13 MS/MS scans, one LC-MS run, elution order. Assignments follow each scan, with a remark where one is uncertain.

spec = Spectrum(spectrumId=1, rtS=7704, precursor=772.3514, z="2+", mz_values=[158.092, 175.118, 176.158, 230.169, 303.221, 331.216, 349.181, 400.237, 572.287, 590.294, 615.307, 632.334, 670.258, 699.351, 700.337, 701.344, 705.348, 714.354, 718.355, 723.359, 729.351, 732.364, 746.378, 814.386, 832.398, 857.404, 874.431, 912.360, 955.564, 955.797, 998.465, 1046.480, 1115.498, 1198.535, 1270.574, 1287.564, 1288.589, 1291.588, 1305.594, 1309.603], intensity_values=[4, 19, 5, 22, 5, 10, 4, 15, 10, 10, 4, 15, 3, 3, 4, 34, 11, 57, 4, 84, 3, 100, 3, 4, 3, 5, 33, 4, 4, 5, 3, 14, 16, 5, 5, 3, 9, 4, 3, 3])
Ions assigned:
- y1 +R, 175.118
- y3 +SS, 349.181
- y6 +PSV, 632.334
- y7 +N, 746.378
- y8 +Q, 874.431
- y10 +GD, 1046.480
- b1 +[+229.1629]-T, 331.216
- b4 +S[+79.9663]GD, 670.258
- b6 +QN, 912.360
- y1-17, 158.092
- y6-17, 615.307
- y7-17, 729.351
- y8-17, 857.404
- y11-98, 1115.498
- b2-98, 400.237
- b4-98, 572.287
- b5-98, 700.337
- b6-98, 814.386
- b8-98, 998.465
- a1, 303.221
- precursor-98(2+), 723.359
- cleaved tag, 230.169
Peptide call: [+229.1629]-TS[+79.9663]GDQNPSVSSR
Estimated confidence: confident, 99%
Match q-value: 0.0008
Neutral mass: 1542.688 Da
Order not shown by the fragments: G3-D4, P7-V9

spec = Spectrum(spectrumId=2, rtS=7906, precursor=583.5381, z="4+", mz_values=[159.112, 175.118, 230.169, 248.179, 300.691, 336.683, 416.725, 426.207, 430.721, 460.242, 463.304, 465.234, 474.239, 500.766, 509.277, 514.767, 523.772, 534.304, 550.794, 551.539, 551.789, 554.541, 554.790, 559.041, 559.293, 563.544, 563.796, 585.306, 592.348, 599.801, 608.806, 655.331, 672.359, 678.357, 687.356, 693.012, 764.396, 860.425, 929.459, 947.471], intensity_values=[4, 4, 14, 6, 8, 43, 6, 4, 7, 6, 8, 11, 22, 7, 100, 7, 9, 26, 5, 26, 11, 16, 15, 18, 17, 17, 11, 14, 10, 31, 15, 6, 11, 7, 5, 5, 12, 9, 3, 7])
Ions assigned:
- y2 +SK[+229.1629], 463.304
- y3 +E, 592.348
- y5 +GD, 764.396
- y7(2+) +PR, 509.277
- b5, 672.359
- b5(2+), 336.683
- b7(2+) +ST, 430.721
- b8 +S, 947.471
- b8(2+), 474.239
- b9(2+) +V, 523.772
- y7-17(2+), 500.766
- y8-98(2+), 550.794
- y11-98(2+), 687.356
- b5-17, 655.331
- b8-18, 929.459
- b8-18(2+), 465.234
- b9-18(2+), 514.767
- b11-98(2+), 608.806
- precursor-98(4+), 559.041
- PRGD internal, 426.207
- cleaved tag, 230.169
- precursor-98(4+)+i, 559.293
Peptide call: [+229.1629]-RGGGDSTSVST[+79.9663]PRGDESK[+229.1629]
Estimated confidence: confident, 98%
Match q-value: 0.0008
Neutral mass: 2330.123 Da
Order not shown by the fragments: R1-D5, S6-T7, S10-T11, P12-R13, G14-D15, S17-K18

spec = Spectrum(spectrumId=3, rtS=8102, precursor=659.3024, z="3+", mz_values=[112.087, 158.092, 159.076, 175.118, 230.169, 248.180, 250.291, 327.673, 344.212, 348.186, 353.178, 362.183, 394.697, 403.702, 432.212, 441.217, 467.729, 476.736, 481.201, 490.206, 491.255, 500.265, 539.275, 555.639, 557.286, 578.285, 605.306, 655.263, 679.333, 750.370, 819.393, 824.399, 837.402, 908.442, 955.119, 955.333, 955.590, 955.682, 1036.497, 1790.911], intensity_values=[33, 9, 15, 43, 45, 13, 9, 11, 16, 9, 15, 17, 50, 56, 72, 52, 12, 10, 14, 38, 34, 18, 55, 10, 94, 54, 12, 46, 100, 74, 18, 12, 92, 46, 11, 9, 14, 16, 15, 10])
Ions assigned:
- y1 +R, 175.118
- y5, 491.255
- y6 +S, 578.285
- y7 +T, 679.333
- y8 +A, 750.370
- y9 +S, 837.402
- y10 +A, 908.442
- y12 +GA, 1036.497
- b1 +[+229.1629]-N, 344.212
- b4 +S[+79.9663]SG, 655.263
- y1-17, 158.092
- y9-18, 819.393
- b3-98, 500.265
- b4-98, 557.286
- TG internal, 159.076
- Imm-R-17, 112.087
- cleaved tag, 230.169
Peptide call: [+229.1629]-NS[+79.9663]SGPSTGAASATSGSATR
Estimated confidence: leaning, 65%
Not ruled out: [+229.1629]-NSS[+79.9663]GPSTGAASATSGSATR - doubtful, 35%
The site of the modification is ambiguous.
Neutral mass: 1974.885 Da

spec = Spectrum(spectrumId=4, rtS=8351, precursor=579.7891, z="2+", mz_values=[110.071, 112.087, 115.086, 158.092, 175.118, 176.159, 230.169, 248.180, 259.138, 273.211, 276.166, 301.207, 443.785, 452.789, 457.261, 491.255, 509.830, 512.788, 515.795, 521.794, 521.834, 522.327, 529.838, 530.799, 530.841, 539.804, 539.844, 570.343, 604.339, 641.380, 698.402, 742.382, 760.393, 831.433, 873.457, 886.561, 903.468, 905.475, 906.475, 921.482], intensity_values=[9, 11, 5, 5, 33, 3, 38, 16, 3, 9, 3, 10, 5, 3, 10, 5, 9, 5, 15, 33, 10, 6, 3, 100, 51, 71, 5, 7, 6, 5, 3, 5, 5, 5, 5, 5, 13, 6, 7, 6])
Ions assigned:
- y1 +R, 175.118
- y2 +T, 276.166
- y5 +AGS, 491.255
- y6 +I, 604.339
- b1 +[+229.1629]-A, 301.207
- y1-17, 158.092
- y2-17, 259.138
- y8-98, 760.393
- b3-98, 457.261
- b4-98, 570.343
- b5-98, 641.380
- b6-98, 698.402
- a1, 273.211
- precursor-98(2+), 530.799
- Imm-R-17, 112.087
- cleaved tag, 230.169
Peptide call: [+229.1629]-ASS[+79.9663]IAGSTR
Estimated confidence: tentative, 55%
Not ruled out: [+229.1629]-AS[+79.9663]SIAGSTR - tentative, 40%
The site of the modification is ambiguous.
Neutral mass: 1157.564 Da

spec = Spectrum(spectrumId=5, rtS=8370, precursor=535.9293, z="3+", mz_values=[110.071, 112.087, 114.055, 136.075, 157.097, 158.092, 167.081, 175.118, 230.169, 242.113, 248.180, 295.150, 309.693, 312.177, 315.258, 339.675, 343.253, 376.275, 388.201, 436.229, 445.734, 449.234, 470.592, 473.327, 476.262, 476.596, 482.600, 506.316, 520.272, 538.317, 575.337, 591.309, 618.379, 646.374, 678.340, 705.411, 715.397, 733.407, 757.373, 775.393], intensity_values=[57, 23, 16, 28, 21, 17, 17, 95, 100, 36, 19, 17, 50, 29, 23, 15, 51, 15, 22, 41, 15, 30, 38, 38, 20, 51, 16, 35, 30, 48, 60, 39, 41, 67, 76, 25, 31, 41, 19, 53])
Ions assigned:
- y1 +R, 175.118
- y2 +H, 312.177
- y3 +H, 449.234
- y4 +A, 520.272
- y5 +A, 591.309
- y6 +S, 678.340
- y6(2+), 339.675
- y7 +P, 775.393
- y7(2+), 388.201
- b1 +[+229.1629]-I, 343.253
- b2 +Y, 506.316
- y1-17, 158.092
- y2-17, 295.150
- b3-98, 575.337
- b4-98, 646.374
- b5-98, 733.407
- a1, 315.258
- Imm-H, 110.071
- Imm-R-17, 112.087
- Imm-Y, 136.075
- cleaved tag, 230.169
Peptide call: [+229.1629]-IYS[+79.9663]ASPSAAHHR
Estimated confidence: leaning, 75%
Not ruled out: [+229.1629]-IYSAS[+79.9663]PSAAHHR - doubtful, 20%
The site of the modification is ambiguous.
Neutral mass: 1604.766 Da

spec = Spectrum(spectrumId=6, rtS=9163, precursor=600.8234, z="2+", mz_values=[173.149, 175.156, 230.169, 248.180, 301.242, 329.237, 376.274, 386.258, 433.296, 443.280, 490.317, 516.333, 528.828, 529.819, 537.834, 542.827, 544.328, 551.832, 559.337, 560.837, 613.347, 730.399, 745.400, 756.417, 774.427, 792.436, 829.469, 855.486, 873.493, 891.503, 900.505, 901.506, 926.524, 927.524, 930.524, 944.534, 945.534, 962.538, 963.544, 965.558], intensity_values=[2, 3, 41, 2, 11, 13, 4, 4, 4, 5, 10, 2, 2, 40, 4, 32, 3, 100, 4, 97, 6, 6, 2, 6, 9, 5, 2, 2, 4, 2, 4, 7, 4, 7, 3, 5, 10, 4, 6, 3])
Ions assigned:
- y1 +K[+229.1629], 376.274
- y2 +G, 433.296
- y3 +G, 490.317
- b1 +[+229.1629]-V, 329.237
- b2 +G, 386.258
- b3 +G, 443.280
- b4 +T, 544.328
- y4-98, 559.337
- y7-98, 774.427
- b5-98, 613.347
- a1, 301.242
- a4, 516.333
- precursor-98(2+), 551.832
- cleaved tag, 230.169
Peptide call: [+229.1629]-VGGTS[+79.9663]GGK[+229.1629]
Estimated confidence: confident, 98%
Neutral mass: 1199.632 Da
Order not shown by the fragments: none

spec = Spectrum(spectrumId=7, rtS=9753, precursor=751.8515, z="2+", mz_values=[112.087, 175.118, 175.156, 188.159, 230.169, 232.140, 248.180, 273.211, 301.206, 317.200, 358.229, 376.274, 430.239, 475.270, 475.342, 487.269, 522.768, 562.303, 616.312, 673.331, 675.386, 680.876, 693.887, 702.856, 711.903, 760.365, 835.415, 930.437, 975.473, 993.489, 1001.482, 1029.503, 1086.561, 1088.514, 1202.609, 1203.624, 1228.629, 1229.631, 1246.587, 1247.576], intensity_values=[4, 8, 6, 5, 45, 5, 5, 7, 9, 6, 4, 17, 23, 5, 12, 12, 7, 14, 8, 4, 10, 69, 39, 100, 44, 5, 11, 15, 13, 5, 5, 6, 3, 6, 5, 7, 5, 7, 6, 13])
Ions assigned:
- y1 +R, 175.118
- y2 +G, 232.140
- y4 +PT, 430.239
- b1 +[+229.1629]-S, 317.200
- b3 +SA, 475.270
- b4 +S, 562.303
- b5 +L, 675.386
- b6 +C[+57.0215], 835.415
- y9-98, 930.437
- y10-98, 1001.482
- y11-98, 1088.514
- b8-98, 975.473
- precursor-98(2+), 702.856
- Imm-R-17, 112.087
- cleaved tag, 230.169
Peptide call: [+229.1629]-SSASLC[+57.0215]AS[+79.9663]PTGR
Estimated confidence: fairly confident, 90%
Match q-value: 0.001
Neutral mass: 1501.688 Da
Order not shown by the fragments: S2-A3, A7-S8, P9-T10

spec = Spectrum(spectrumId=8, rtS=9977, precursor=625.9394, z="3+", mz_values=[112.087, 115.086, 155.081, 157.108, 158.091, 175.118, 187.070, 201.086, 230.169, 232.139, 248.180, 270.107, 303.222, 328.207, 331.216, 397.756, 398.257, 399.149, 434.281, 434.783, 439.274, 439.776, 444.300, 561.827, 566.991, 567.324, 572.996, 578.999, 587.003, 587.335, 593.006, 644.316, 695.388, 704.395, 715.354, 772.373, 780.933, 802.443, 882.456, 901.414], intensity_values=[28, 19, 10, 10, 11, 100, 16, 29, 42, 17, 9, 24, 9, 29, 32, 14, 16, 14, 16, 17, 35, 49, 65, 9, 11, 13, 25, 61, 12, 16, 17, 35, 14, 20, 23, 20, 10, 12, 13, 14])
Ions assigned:
- b6, 644.316
- b7 +A, 715.354
- b8 +G, 772.373
- b9 +E, 901.414
- y2-18, 201.086
- cleaved tag, 230.169
Peptide call: [+229.1629]-DGGAGGAGEAEASPGDEEA
Estimated confidence: tentative, 60%
Neutral mass: 1874.796 Da

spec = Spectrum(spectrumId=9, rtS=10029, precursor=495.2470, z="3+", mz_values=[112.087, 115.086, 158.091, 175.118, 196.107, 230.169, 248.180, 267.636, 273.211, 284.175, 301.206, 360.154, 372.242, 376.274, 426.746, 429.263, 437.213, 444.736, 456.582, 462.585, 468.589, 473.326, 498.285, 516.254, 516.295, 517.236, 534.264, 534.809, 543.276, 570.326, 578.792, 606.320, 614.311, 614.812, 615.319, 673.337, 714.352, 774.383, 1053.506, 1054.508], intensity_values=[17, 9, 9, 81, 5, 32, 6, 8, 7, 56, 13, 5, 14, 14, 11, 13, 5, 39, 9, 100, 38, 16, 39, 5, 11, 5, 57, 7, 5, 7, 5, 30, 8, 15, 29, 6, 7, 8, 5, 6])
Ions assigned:
- y1 +R, 175.118
- y3 +FD, 437.213
- y4 +P, 534.264
- y4(2+), 267.636
- y7(2+) +PTR, 444.736
- b1 +[+229.1629]-A, 301.206
- b2 +A, 372.242
- b3 +G, 429.263
- y1-17, 158.091
- y4-18, 516.254
- y4-17, 517.236
- y5-17, 673.337
- y6-17, 774.383
- y10-98(2+), 543.276
- b4-98, 498.285
- b7-98(2+), 426.746
- b10-98(2+), 606.320
- a1, 273.211
- precursor-98(3+), 462.585
- PFD internal, 360.154
- PTRPFD internal, 714.352
- Imm-R-17, 112.087
- cleaved tag, 230.169
Peptide call: [+229.1629]-AAGS[+79.9663]PTRPFDR
Estimated confidence: confident, 99%
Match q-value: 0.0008
Neutral mass: 1482.719 Da
Order not shown by the fragments: P5-R7, F9-D10

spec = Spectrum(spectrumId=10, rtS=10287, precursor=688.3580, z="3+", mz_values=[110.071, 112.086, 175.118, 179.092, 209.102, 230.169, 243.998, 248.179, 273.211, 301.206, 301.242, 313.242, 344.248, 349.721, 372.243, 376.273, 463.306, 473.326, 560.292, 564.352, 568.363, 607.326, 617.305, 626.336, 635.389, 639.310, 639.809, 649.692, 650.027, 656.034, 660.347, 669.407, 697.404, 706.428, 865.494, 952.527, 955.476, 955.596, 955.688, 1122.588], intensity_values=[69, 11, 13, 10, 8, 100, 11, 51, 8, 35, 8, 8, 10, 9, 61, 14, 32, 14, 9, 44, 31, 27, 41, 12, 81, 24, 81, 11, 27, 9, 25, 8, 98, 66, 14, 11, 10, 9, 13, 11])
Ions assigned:
- y1 +K[+229.1629], 376.273
- y2 +S, 463.306
- y3 +T, 564.352
- y4 +A, 635.389
- y5 +A, 706.428
- b1 +[+229.1629]-A, 301.206
- b2 +A, 372.243
- b4 +PV, 568.363
- b5 +E, 697.404
- b7 +PA, 865.494
- b8 +S, 952.527
- b10-98, 1122.588
- a1, 273.211
- a2, 344.248
- a5, 669.407
- HA internal, 209.102
- Imm-H, 110.071
- cleaved tag, 230.169
Peptide call: [+229.1629]-AAPVEPASTS[+79.9663]HAATSK[+229.1629]
Estimated confidence: tentative, 55%
Not ruled out: [+229.1629]-AAPVEPAST[+79.9663]SHAATSK[+229.1629] - tentative, 40%; [+229.1629]-AAPVEPAS[+79.9663]TSHAATSK[+229.1629] - doubtful, 5%
The site of the modification is ambiguous.
Neutral mass: 2062.052 Da

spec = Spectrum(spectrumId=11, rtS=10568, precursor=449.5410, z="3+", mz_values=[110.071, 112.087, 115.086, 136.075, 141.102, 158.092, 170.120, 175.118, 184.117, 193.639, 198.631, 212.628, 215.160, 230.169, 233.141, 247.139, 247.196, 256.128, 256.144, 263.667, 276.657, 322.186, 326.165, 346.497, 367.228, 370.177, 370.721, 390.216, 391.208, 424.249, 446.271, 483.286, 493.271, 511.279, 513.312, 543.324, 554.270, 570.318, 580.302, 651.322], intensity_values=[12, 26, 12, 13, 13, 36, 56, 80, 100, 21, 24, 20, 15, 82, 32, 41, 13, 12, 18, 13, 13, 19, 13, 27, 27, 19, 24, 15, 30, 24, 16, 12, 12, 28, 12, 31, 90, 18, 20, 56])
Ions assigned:
- y1 +R, 175.118
- y2 +F, 322.186
- b1 +[+229.1629]-H, 367.228
- b1(2+), 184.117
- b2 +G, 424.249
- b2(2+), 212.628
- b3 +S, 511.279
- b3(2+), 256.144
- y1-17, 158.092
- y3-98, 391.208
- y4-98, 554.270
- y5-98, 651.322
- y5-98(2+), 326.165
- b3-18, 493.271
- b3-18(2+), 247.139
- b4-18, 580.302
- a3, 483.286
- Imm-H, 110.071
- Imm-R-17, 112.087
- Imm-Y, 136.075
- cleaved tag, 230.169
Peptide call: [+229.1629]-HGSSPYS[+79.9663]FR
Estimated confidence: confident, 98%
Neutral mass: 1345.601 Da
Order not shown by the fragments: S4-S7

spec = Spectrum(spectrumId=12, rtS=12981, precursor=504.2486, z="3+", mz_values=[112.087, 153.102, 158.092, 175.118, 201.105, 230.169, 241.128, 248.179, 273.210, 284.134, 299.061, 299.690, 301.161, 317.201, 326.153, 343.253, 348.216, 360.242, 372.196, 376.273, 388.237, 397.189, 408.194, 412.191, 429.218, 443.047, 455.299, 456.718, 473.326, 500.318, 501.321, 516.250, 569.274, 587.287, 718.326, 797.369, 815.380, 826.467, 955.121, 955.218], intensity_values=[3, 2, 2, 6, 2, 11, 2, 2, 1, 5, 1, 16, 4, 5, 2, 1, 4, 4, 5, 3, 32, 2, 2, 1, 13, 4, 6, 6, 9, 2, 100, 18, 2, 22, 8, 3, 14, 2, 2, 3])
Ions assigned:
- y1 +R, 175.118
- b1 +[+229.1629]-S, 317.201
- b2 +A, 388.237
- b3 +L, 501.321
- b6 +PPM, 826.467
- y1-17, 158.092
- y3-98, 301.161
- y4-98, 372.196
- y5-98, 429.218
- y6-98, 516.250
- y7-98, 587.287
- y8-98, 718.326
- y9-98, 815.380
- y9-98(2+), 408.194
- y10-98(2+), 456.718
- a2, 360.242
- a3, 473.326
- PPM internal, 326.153
- PPMA internal, 397.189
- Imm-R-17, 112.087
- cleaved tag, 230.169
Peptide call: [+229.1629]-SALPPMASGAGS[+79.9663]R
Estimated confidence: confident, 99%
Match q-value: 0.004
Neutral mass: 1509.724 Da
Order not shown by the fragments: P4-M6, A7-S12

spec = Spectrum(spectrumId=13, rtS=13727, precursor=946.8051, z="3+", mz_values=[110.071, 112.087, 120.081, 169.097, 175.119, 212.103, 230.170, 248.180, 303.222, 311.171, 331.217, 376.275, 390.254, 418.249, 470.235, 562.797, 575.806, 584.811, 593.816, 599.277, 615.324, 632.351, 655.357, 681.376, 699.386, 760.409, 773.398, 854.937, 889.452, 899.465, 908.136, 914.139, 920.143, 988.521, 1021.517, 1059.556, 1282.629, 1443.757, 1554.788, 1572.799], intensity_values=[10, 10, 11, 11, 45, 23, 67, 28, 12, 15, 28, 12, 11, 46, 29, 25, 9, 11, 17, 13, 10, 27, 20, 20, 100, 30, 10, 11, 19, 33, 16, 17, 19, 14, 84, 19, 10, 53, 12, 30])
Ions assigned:
- y1 +R, 175.119
- y5, 632.351
- y6 +Q, 760.409
- y7 +E, 889.452
- y8 +V, 988.521
- y9 +A, 1059.556
- y13, 1443.757
- y14 +E, 1572.799
- y18(2+), 1021.517
- b1 +[+229.1629]-T, 331.217
- b2 +S, 418.249
- y5-17, 615.324
- y14-18, 1554.788
- b5-98, 699.386
- b9-98(2+), 584.811
- a1, 303.222
- a2, 390.254
- precursor-98(3+), 914.139
- PN internal, 212.103
- PNV internal, 311.171
- PRTD internal, 470.235
- PRTDE internal, 599.277
- Imm-R-17, 112.087
- Imm-F, 120.081
- cleaved tag, 230.170
Peptide call: [+229.1629]-TSPTT[+79.9663]PRTDEPSSLAVEQPNVFR
Estimated confidence: fairly confident, 95%
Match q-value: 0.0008
Neutral mass: 2837.393 Da
Order not shown by the fragments: P3-T5, P6-D9, P11-L14, P19-F22

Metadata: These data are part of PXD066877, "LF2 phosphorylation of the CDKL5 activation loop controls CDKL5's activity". Sample origin: Chlamydomonas reinhardtii. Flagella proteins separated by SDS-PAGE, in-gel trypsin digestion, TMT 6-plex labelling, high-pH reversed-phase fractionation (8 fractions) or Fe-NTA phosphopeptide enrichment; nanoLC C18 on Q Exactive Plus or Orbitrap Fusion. Experimental condition: method: TMT 6-plex, Q Exactive Plus. Enzyme used for proteolysis: trypsin. The peptide ions were fragmented by HCD.